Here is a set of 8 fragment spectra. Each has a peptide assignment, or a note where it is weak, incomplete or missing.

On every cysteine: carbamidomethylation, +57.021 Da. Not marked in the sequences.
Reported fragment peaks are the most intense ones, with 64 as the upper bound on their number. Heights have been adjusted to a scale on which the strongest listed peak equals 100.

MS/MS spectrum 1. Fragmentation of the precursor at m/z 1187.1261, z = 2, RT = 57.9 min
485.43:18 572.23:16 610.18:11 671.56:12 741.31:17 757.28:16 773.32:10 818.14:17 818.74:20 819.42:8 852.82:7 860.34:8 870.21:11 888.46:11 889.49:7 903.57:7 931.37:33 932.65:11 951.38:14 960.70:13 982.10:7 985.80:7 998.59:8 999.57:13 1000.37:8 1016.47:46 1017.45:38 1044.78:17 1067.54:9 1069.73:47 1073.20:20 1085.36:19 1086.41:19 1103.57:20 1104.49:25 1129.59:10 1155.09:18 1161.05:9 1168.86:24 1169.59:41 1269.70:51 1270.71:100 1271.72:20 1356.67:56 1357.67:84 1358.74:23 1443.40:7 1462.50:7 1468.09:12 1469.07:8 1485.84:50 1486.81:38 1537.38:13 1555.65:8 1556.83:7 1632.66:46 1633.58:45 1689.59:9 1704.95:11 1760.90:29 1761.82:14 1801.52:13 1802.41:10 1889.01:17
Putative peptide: EVLLSAGAFQSPQ(+0.98)LLM(+15.99)VSGVGPR
Est. probability: 50%
Other candidates: EVLLSAGAFQ(+0.98)SPQLLM(+15.99)VSGVGPR, 25%; EVILSAGAFQ(+0.98)SPQLLM(+15.99)VSGVGPR, 25%
Annotated peaks (top candidate):
485.43 y5
572.23 y6
671.56 y7
741.31 b8
852.82 y16++
860.34 a9
888.46 b9
889.49 b9 isotope
931.37 y9
998.59 b10-H2O
999.57 b10-NH3
1000.37 b10-NH3 isotope
1016.47 b10
1044.78 y10
1073.20 y21++
1103.57 b11
1270.71 y12
1271.72 y12 isotope
1357.67 y13
1358.74 y13 isotope
1485.84 y14
1486.81 y14 isotope
1555.65 b15
1556.83 b15 isotope
1632.66 y15
1633.58 y15 isotope
1760.90 y17
1761.82 y17 isotope
1889.01 b18

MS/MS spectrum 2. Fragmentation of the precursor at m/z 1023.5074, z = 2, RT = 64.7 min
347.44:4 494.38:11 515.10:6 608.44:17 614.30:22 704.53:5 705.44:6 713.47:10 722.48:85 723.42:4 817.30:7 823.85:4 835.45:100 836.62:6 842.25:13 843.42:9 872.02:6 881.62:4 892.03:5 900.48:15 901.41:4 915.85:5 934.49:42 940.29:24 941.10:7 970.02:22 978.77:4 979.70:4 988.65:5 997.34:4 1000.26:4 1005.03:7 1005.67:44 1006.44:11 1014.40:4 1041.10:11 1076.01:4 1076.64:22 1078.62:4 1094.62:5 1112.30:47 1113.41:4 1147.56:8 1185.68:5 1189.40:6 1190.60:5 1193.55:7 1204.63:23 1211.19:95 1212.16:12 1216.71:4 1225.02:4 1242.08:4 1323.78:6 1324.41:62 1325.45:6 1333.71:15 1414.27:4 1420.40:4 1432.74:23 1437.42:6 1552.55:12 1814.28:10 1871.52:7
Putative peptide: (+27.99)-FAGGPGVVEGAAAVINNFDGR
Est. probability: 90%
Other candidates: none
Mass error: +1.8 ppm
Annotated peaks:
494.38 y4
515.10 b6
608.44 y5
614.30 b7
705.44 y6-NH3
713.47 b8
722.48 y6
723.42 y6 isotope
817.30 y7-H2O
835.45 y7
836.62 y7 isotope
842.25 b9
872.02 y18++
881.62 b10-H2O
900.48 y19++
934.49 y8
988.65 y9-NH3
1005.67 y9
1076.64 y10
1094.62 b13-H2O
1112.30 b13
1113.41 b13 isotope
1147.56 y11
1193.55 b14-H2O
1204.63 y12
1324.41 b15
1325.45 b15 isotope
1333.71 y13
1432.74 y14
1552.55 b17

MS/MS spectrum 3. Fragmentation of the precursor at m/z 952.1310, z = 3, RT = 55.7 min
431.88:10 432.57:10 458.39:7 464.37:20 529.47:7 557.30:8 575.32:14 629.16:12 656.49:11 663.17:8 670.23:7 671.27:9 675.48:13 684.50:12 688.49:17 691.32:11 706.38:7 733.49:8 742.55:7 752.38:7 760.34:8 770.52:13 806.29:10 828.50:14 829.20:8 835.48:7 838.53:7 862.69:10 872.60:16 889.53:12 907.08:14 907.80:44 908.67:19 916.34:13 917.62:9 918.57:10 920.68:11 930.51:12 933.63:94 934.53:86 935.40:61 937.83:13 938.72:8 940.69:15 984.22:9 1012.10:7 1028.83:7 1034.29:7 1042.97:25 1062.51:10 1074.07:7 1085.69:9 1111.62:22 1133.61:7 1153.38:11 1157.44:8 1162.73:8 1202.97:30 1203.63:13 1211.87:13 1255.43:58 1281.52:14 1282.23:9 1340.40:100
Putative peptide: none found

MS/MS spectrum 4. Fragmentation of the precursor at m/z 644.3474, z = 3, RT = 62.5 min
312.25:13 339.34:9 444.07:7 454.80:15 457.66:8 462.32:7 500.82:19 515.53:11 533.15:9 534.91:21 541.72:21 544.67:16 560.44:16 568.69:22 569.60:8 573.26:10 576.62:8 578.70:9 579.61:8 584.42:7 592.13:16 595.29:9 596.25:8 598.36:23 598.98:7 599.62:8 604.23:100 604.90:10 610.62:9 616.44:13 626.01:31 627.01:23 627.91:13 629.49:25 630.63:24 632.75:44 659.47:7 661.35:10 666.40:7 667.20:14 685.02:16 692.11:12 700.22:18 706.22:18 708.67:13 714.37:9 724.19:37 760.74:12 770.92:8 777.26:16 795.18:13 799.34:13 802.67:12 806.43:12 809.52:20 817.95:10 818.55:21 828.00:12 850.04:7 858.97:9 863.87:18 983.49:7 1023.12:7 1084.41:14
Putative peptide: ITGEIWPLILAGGNSN(+0.98)FK
Est. probability: 45%
Other candidates: ITGEIWPLILAGGN(+0.98)SNFK, 40%
Annotated peaks (top candidate):
454.80 y9++
568.69 b10++
592.13 y5-H2O
604.23 b11++
616.44 y12++
632.75 b12++
661.35 b13++
667.20 y6
700.22 b6
706.22 y7-H2O
724.19 y7
777.26 y8-H2O
795.18 y8
850.04 y16-H2O++
858.97 y16++

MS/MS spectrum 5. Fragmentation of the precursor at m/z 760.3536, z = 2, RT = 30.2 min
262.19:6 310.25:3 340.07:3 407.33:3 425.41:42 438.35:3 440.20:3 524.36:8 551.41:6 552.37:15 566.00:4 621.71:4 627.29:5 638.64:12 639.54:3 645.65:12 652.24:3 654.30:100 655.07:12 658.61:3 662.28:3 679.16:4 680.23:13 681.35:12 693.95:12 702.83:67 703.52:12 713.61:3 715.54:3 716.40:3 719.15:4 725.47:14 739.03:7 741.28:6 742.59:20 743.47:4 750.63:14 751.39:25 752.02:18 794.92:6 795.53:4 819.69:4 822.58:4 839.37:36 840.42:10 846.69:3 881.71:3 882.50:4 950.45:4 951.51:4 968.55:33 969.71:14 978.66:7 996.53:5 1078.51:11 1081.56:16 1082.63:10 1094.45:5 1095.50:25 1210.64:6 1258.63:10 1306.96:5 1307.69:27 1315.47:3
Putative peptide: DPPQ(+0.98)LENSNVYSR
Est. probability: 90%
Other candidates: DPPQLEN(+0.98)SNVYSR, 10%
Mass error: -1.6 ppm
Annotated peaks (top candidate):
262.19 y2
310.25 b3
407.33 y3-H2O
425.41 y3
524.36 y4
552.37 b5
654.30 y11++
693.95 y12-H2O++
702.83 y12++
725.47 y6
751.39 p-H2O++
795.53 b7
839.37 y7
840.42 y7 isotope
882.50 b8
950.45 y8-H2O
951.51 y8-NH3
968.55 y8
969.71 y8 isotope
996.53 b9
1078.51 b10-NH3
1081.56 y9
1082.63 y9 isotope
1095.50 b10
1210.64 y10
1258.63 b11
1307.69 y11

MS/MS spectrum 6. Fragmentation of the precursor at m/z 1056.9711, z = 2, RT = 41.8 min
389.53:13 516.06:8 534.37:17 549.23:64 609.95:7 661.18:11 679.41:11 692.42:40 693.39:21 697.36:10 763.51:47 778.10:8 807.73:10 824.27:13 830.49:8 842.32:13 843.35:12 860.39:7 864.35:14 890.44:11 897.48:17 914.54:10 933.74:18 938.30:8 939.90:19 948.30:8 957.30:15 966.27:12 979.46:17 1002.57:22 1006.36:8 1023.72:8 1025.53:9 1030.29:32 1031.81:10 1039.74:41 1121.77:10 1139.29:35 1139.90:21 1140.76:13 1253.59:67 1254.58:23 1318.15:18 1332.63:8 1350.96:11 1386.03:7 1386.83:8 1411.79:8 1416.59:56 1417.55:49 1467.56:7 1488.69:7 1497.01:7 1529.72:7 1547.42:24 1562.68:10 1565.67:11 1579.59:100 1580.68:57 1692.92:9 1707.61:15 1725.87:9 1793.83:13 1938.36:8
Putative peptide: FATTIYYNCDTAE(+14.02)CTLR
Est. probability: 90%
Other candidates: none
Mass error: -0.7 ppm
Annotated peaks:
534.37 b5
549.23 y4
679.41 b6-H2O
692.42 y5
693.39 y5 isotope
697.36 b6
763.51 y6
842.32 b7-H2O
860.39 b7
864.35 y7
897.48 y14++
948.30 y15++
957.30 b8-NH3
979.46 y8
1139.29 y9
1253.59 y10
1254.58 y10 isotope
1332.63 b11-H2O
1416.59 y11
1417.55 y11 isotope
1562.68 y12-NH3
1579.59 y12
1580.68 y12 isotope
1692.92 y13
1707.61 b14-NH3
1793.83 y14

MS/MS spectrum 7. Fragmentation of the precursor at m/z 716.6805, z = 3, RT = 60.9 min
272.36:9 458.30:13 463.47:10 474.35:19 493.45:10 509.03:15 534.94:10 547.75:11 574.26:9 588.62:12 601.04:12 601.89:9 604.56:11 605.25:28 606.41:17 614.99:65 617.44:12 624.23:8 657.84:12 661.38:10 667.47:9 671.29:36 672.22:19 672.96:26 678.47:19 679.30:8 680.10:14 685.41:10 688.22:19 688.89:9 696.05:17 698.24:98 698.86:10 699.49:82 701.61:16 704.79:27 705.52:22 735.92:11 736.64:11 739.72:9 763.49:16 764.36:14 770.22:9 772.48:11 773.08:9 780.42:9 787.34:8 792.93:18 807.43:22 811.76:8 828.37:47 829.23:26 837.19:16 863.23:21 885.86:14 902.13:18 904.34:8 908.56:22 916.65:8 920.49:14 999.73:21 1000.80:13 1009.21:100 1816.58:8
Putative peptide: ITQ(+0.98)NFPGEINLIENACNSL
Est. probability: 45%
Other candidates: ITQN(+0.98)FPGEINLIENACNSL, 35%; ITQNFPGEIN(+0.98)LIENACNSL, 5%
Annotated peaks (top candidate):
458.30 b4
493.45 y4
605.25 b5
614.99 b11++
661.38 y6-NH3
671.29 b12++
678.47 y6
679.30 y6 isotope
685.41 b6-NH3
735.92 b13++
792.93 b14++
807.43 y7
828.37 b15++
908.56 b16++
920.49 y8
1009.21 b18++

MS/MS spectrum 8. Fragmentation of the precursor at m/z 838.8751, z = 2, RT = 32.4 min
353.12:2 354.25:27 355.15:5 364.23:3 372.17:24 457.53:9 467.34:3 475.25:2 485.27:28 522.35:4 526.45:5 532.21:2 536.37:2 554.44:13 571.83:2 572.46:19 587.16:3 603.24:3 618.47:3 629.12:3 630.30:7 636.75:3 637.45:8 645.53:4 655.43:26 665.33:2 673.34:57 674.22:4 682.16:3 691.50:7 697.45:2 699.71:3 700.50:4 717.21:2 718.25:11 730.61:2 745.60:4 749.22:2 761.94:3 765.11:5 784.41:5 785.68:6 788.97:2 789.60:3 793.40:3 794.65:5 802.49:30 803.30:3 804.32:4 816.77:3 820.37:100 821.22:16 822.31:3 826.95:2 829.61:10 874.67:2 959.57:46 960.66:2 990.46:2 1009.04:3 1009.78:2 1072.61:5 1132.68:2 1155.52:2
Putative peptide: GESESN(+0.98)IPEDCVAIR
Est. probability: 35%
Other candidates: none
Annotated peaks:
587.16 b6-H2O
618.47 y5
718.25 b7
829.61 p-H2O++
959.57 y8
960.66 y8 isotope
1072.61 y9

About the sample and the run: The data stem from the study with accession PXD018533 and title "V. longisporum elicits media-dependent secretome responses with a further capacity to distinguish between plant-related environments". Sampled organism(s): Verticillium longisporum. The sample: strain: Vl43; material: culture supernatant (exoproteome); medium: simulated xylem medium; time: 4 days in test medium after 4 days pre-culture. Proteolysis was carried out with trypsin. Acquired on LTQ Orbitrap Velos with CID. Expect fragment mass errors of up to 0.5 m/z.